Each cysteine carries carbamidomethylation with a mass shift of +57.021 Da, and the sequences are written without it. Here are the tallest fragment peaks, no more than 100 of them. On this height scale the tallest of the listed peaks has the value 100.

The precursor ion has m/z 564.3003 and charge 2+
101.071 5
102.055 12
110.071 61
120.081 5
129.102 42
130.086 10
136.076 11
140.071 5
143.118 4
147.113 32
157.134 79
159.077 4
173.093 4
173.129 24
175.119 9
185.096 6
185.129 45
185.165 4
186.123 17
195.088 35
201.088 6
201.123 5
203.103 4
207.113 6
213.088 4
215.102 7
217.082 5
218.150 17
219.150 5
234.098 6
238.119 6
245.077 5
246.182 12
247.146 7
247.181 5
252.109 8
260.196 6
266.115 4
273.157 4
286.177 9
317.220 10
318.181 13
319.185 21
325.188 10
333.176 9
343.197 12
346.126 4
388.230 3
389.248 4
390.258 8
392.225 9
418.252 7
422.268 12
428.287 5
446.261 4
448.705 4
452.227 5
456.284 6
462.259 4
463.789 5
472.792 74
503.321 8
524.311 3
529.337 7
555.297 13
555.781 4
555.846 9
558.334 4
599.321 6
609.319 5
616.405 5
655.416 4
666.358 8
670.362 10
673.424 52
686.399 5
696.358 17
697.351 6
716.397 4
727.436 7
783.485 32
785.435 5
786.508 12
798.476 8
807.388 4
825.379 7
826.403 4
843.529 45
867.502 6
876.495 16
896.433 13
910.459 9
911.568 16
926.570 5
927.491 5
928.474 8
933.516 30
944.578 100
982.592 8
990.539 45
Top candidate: HGGPITIGYGR (confident, 99%)
Formula: C50H78N16O14; Calculated monoisotopic mass: 1126.5883 Da; Explained intensity: 19%; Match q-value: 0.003; Order not shown by the fragments: P4-I5, T6-I7, G8-G10
Fragment ions:
imm(H)	110.071
imm(Y)	136.076
y1	175.119
b2	195.088
b3-H2O	234.098
b3	252.109
y4	452.227
parent-H2O²⁺	555.297
y6	666.358
y8	876.495
y9	933.516
y10	990.539
Another precursor seems to contribute: ETAESYLGEK (2+), giving y1 147.113, y3 333.176, y4 446.261, y6 696.358, y8 896.433

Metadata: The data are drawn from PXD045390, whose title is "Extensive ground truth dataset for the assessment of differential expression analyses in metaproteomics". FASP (pure cultures, matrix 1) or S-Trap (matrices 2, 3) lysis and tryptic digestion, C18 desalting; peptides mixed at defined ratios; 1 µg on 75 cm C18 nanoLC, 140 min gradient, Orbitrap Exploris 480 DDA top15. Proteins were proteolysed with trypsin. Fragmentation: HCD; instrument: Orbitrap Exploris 480.